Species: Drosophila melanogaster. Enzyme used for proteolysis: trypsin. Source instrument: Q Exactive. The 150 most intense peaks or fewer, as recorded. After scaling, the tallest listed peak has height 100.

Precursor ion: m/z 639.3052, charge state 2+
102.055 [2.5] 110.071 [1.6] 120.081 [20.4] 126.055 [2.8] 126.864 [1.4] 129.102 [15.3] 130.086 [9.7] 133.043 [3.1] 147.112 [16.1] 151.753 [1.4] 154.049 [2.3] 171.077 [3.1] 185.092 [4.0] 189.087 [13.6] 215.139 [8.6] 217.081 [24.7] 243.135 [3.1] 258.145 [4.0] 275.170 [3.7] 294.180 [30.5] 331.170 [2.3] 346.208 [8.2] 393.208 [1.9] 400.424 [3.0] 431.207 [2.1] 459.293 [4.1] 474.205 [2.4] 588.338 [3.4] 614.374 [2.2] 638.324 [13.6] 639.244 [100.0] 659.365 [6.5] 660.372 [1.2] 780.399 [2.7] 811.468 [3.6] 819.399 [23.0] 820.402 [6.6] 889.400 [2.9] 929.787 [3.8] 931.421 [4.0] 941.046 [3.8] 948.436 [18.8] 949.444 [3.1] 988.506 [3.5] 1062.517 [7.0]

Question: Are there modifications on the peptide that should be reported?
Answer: Yes. To report: carbamidomethylation on C5.

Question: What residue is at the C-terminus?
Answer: Lysine (K).

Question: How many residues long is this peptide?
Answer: 11 amino acid residues.

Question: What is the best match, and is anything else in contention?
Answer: {"SEIEC(+57.02)AELAQK": "99%"}

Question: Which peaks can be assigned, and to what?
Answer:
mz,ion
102.055,immonium E
129.102,y(1)-18
130.086,y(1)-17
133.043,immonium C(cam)
147.112,y(1)
189.087,a(2)
215.139,int. EI-28
217.081,b(2)
243.135,int. EI
258.145,y(2)-17
275.170,y(2)
346.208,y(3)
459.293,y(4)
588.338,y(5)
659.365,y(6)
660.372,y(6) iso1
819.399,y(7)
820.402,y(7) iso1
931.421,y(8)-17
948.436,y(8)
949.444,y(8) iso1

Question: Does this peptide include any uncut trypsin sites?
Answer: None.

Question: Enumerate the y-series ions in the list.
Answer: y1, y2, y3, y4, y5, y6, y7 and y8.

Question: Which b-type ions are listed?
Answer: b2.

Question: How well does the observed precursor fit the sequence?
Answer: The expected m/z is 639.3057, making the error -0.8 ppm.